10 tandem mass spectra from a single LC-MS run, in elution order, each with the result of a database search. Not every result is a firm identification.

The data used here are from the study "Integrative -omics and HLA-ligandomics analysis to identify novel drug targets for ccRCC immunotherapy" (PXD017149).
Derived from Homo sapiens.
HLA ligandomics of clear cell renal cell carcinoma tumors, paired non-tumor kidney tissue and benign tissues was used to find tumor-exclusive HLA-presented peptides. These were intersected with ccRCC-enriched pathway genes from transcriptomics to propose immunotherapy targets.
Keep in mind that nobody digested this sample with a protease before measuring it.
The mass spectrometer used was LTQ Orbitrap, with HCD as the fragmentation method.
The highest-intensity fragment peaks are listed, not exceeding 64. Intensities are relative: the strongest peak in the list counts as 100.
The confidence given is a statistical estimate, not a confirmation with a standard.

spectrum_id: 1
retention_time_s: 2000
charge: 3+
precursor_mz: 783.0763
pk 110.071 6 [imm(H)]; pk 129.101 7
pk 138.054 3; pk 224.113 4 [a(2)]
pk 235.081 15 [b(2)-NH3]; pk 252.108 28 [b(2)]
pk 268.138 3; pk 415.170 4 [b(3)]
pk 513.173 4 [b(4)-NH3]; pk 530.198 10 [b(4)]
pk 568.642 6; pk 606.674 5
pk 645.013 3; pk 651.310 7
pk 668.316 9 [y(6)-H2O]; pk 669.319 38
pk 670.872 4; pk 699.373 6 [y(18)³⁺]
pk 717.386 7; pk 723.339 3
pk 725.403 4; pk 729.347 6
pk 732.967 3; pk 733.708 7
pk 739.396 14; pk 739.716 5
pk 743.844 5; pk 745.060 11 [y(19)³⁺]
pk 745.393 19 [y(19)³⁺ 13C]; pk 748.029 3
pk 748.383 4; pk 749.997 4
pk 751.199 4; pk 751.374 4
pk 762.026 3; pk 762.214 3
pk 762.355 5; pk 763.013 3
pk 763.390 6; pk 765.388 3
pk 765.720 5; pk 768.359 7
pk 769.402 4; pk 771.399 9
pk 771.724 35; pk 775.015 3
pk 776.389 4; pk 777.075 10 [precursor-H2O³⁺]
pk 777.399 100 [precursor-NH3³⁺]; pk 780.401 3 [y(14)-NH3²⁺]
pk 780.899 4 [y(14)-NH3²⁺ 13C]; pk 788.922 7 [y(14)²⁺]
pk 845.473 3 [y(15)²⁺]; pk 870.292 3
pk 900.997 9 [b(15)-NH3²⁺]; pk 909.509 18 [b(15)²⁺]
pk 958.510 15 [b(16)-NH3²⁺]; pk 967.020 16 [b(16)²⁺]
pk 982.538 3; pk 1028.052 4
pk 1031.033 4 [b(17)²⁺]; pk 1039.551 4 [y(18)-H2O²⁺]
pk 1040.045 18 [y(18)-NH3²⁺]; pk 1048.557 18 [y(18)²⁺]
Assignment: NHYDKILAHSRIRGRDQGPN (90%)
Elemental formula: C99H159N37O30
Calculated monoisotopic mass: 2346.2054 Da
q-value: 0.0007

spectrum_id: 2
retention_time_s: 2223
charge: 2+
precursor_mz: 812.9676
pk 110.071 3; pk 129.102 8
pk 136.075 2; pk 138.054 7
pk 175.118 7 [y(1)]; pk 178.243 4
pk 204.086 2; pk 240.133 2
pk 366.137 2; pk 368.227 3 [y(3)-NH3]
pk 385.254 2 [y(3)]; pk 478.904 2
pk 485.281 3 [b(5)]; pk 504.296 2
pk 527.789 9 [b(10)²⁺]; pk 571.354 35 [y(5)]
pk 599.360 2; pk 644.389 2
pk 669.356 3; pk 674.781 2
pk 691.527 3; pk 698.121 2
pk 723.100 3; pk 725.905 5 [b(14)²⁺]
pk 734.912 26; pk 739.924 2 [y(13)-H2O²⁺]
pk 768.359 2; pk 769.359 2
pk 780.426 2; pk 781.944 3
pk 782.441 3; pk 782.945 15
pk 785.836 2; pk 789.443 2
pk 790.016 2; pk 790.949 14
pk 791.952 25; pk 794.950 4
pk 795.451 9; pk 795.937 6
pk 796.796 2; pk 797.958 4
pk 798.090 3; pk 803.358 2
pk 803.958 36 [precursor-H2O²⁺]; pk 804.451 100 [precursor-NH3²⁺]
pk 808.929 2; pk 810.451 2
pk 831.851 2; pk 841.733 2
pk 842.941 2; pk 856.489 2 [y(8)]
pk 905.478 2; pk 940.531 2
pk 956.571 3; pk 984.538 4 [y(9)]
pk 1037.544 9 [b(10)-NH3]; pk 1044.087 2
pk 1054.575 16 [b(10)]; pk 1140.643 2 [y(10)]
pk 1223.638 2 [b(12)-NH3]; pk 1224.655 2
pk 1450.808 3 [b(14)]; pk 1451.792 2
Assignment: AGTVRRQAVDVSPLR (99%)
Elemental formula: C68H121N25O21
Calculated monoisotopic mass: 1623.9169 Da
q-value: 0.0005

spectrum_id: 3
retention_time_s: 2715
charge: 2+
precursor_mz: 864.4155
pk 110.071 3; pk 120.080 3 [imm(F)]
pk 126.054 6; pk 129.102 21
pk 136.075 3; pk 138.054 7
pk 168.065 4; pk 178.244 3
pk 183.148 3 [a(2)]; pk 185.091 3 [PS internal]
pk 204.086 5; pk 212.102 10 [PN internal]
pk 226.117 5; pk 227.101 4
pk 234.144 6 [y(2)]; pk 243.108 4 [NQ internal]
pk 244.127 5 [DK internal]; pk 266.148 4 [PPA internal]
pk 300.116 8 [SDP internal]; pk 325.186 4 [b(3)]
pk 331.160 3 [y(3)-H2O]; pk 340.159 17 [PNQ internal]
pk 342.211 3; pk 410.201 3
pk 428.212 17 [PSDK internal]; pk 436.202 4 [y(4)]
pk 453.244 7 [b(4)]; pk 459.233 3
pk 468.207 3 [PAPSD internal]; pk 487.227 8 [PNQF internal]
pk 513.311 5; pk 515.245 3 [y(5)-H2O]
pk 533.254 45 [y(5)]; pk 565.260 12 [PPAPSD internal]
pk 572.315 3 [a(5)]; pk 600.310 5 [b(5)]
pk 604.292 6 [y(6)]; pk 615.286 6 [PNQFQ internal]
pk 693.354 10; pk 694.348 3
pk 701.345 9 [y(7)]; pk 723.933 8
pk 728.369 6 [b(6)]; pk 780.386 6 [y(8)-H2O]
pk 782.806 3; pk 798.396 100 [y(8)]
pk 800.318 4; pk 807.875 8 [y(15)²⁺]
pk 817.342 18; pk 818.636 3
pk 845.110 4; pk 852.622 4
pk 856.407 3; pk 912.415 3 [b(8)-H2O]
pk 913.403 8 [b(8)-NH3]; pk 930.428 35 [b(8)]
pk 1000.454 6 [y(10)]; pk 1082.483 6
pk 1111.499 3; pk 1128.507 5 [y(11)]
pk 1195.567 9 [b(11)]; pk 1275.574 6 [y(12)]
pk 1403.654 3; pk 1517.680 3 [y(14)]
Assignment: IPNQFQSDPPAPSDKS (99%)
Elemental formula: C75H114N20O27
Calculated monoisotopic mass: 1726.8162 Da
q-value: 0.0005

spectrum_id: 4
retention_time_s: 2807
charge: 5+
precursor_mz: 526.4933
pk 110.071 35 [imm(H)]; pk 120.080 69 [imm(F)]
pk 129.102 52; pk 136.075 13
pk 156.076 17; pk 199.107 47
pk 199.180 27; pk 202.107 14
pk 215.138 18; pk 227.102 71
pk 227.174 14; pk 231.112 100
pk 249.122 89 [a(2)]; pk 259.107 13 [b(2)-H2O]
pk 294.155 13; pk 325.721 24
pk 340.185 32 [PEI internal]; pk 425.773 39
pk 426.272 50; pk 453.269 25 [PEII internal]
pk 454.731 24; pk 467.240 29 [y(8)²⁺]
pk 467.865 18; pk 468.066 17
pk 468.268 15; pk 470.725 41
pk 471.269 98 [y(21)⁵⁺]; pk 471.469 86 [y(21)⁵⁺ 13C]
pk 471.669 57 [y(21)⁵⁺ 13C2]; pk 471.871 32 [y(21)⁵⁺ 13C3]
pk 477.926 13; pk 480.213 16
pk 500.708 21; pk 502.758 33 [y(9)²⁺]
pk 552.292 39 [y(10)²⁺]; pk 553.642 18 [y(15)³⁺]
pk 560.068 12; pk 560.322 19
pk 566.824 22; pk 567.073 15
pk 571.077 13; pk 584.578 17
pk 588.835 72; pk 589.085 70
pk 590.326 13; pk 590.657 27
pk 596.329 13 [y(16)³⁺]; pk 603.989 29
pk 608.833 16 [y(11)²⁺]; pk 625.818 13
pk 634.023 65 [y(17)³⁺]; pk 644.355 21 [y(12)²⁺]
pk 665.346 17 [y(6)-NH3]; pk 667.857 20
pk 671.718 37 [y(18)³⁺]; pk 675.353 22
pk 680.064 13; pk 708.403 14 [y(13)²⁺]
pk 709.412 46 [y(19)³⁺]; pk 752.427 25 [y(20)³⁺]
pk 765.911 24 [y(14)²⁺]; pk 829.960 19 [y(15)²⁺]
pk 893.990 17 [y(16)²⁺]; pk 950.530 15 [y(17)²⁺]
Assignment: EFPEIIIQKDKAIVAHNRHGNKA (99%)
Elemental formula: C117H190N36O33
Calculated monoisotopic mass: 2627.4296 Da
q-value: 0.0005

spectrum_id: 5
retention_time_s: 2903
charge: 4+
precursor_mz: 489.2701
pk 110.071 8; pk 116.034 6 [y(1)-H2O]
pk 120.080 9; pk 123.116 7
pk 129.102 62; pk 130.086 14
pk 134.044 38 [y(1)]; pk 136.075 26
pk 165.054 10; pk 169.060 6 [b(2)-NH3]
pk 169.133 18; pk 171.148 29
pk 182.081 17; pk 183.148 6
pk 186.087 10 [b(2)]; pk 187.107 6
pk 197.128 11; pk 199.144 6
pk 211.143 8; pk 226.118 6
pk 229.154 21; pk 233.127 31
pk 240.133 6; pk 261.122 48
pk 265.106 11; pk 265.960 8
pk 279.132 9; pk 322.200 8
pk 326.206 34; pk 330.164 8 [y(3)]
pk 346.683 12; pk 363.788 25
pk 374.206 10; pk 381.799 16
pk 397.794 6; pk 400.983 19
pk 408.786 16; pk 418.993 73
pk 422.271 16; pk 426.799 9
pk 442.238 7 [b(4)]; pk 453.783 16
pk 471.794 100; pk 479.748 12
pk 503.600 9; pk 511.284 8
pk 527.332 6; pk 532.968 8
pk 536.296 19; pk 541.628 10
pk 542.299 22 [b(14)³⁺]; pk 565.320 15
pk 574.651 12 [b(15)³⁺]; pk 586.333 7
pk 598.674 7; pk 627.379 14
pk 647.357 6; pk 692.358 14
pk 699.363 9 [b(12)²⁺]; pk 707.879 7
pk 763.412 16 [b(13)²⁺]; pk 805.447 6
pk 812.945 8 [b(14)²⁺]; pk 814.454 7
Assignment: GQKQIWRIEGSNKVPVD (90%)
Elemental formula: C86H140N26O26
Calculated monoisotopic mass: 1953.0432 Da
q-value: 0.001

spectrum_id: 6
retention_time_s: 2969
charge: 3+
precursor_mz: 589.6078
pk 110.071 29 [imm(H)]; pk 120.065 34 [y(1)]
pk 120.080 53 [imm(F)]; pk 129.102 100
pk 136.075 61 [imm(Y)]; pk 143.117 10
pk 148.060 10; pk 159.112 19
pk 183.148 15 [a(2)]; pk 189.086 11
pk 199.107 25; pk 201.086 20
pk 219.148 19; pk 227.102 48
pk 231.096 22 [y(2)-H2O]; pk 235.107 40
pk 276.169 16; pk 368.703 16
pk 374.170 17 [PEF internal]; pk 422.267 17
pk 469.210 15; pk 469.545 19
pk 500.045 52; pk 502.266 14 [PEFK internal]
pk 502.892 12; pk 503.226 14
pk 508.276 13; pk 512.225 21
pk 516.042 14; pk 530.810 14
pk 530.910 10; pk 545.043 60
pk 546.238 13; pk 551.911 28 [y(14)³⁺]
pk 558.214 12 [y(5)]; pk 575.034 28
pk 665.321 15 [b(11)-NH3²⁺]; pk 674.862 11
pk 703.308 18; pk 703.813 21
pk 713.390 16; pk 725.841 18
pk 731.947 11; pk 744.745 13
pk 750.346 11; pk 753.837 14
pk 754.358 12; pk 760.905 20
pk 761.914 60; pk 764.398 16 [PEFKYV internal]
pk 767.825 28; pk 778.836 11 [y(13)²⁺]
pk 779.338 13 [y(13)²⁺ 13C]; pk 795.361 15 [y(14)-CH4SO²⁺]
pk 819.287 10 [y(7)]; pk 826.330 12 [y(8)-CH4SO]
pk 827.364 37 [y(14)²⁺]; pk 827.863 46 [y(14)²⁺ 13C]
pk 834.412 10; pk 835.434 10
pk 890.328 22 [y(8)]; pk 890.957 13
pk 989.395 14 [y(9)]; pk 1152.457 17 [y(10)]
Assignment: IPEFKYVANM(ox)HGDET (99%)
Elemental formula: C78H115N19O26S
Calculated monoisotopic mass: 1765.7981 Da
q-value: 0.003

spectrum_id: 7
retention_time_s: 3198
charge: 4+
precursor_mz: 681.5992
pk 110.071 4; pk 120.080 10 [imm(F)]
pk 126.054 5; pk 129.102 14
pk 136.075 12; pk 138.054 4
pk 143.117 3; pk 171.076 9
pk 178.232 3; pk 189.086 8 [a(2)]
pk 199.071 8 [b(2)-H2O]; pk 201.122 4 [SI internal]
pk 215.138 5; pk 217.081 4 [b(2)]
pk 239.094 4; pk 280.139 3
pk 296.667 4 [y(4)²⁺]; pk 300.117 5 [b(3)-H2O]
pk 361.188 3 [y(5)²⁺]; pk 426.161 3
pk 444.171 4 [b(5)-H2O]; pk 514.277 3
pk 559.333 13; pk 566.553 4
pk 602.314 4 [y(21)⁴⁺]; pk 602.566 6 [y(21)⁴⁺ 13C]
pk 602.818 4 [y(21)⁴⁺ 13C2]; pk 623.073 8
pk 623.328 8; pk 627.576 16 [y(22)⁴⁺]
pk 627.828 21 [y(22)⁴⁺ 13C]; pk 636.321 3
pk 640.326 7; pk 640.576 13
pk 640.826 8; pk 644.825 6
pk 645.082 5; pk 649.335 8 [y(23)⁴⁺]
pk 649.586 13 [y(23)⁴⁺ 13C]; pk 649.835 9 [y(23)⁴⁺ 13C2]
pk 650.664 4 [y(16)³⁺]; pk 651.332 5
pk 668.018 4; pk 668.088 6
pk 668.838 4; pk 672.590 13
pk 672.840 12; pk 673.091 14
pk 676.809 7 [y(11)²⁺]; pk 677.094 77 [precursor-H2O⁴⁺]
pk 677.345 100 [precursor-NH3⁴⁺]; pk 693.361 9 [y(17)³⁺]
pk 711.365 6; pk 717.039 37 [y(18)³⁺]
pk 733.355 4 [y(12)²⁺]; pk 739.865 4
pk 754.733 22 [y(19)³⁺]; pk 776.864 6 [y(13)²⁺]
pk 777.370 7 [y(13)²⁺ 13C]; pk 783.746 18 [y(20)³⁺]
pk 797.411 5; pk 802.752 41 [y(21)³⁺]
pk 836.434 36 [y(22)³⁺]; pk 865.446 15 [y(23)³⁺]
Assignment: ESTGSIAKRLQSIGTENTEENRRF (99%)
Elemental formula: C112H187N37O42
Calculated monoisotopic mass: 2722.3634 Da
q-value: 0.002

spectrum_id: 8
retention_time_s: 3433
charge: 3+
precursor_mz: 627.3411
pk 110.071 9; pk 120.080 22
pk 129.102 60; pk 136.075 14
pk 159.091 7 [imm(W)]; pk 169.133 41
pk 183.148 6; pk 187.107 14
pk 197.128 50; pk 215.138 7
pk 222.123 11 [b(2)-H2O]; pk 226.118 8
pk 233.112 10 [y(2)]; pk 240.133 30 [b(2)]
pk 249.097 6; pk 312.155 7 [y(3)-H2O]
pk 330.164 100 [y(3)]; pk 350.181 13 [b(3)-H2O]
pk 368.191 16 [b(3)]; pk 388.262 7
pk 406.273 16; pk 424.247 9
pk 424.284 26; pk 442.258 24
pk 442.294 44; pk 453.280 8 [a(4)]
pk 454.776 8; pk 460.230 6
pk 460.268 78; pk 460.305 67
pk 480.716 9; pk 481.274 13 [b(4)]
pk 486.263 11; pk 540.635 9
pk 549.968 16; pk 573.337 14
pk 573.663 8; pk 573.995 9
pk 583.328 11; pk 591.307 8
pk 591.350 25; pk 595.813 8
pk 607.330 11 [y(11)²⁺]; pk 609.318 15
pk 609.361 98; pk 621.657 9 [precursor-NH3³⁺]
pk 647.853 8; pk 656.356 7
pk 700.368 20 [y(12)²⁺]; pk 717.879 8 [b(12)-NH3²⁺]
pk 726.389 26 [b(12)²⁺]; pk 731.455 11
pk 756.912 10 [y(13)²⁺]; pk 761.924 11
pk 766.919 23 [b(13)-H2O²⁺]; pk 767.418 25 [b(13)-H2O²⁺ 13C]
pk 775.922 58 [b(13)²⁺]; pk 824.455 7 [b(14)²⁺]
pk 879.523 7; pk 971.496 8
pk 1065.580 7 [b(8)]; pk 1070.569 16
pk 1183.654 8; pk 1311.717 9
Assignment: (pyro)-QKQIWRIEGSNKVPVD (99%)
Elemental formula: C84H134N24O25
Calculated monoisotopic mass: 1878.9952 Da
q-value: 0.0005

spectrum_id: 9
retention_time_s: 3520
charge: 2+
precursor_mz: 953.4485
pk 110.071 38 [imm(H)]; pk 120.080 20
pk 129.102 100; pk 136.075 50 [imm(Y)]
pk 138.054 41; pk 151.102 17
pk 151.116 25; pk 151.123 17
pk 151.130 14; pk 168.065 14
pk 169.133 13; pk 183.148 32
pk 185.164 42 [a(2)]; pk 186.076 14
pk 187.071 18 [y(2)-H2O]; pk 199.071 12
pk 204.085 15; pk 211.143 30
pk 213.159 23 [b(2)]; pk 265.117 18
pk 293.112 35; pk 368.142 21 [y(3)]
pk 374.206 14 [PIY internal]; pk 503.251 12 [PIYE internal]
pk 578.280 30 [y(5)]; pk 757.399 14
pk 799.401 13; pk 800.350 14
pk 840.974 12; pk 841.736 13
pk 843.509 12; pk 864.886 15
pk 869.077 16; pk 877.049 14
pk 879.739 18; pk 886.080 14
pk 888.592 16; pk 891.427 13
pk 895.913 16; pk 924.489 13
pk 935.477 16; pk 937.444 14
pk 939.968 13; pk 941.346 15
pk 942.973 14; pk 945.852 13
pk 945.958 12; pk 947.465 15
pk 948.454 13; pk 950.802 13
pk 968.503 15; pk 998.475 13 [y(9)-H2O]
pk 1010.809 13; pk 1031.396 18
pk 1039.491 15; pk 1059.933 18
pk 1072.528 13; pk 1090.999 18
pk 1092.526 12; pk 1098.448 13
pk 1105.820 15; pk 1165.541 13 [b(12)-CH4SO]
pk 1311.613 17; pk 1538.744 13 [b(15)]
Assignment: IVM(ox)DSGDGVTHTVPIYEG (60%)

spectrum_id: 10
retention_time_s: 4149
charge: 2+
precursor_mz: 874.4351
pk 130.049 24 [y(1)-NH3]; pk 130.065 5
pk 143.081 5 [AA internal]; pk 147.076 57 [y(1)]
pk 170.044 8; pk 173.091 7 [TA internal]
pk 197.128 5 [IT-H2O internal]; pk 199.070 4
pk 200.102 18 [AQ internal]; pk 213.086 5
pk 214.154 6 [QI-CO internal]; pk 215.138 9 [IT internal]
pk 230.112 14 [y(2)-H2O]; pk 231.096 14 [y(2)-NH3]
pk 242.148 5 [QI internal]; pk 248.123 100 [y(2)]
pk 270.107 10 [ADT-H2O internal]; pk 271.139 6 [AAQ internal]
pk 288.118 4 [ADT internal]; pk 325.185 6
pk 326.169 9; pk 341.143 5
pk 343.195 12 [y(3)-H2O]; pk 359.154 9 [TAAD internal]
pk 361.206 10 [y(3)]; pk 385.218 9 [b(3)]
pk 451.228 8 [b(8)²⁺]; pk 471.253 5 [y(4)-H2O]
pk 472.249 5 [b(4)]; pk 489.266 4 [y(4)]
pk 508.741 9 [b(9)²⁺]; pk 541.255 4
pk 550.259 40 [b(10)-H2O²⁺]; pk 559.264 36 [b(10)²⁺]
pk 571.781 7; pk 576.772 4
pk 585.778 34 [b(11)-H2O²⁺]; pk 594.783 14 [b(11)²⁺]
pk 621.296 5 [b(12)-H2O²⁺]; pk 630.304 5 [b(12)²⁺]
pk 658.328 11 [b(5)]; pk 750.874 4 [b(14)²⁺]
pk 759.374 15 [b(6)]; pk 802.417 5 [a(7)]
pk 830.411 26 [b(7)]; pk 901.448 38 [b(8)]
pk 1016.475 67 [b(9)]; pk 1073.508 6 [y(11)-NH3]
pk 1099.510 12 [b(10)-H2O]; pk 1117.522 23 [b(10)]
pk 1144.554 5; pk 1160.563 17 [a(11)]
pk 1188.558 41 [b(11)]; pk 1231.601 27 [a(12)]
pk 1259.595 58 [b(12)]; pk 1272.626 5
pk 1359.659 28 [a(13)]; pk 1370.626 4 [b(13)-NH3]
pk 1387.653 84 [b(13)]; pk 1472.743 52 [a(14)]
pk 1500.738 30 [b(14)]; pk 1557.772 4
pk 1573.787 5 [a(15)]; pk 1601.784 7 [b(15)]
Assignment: DLRSWTAADTAAQITQ (99%)
Elemental formula: C74H118N22O27
Calculated monoisotopic mass: 1746.8537 Da
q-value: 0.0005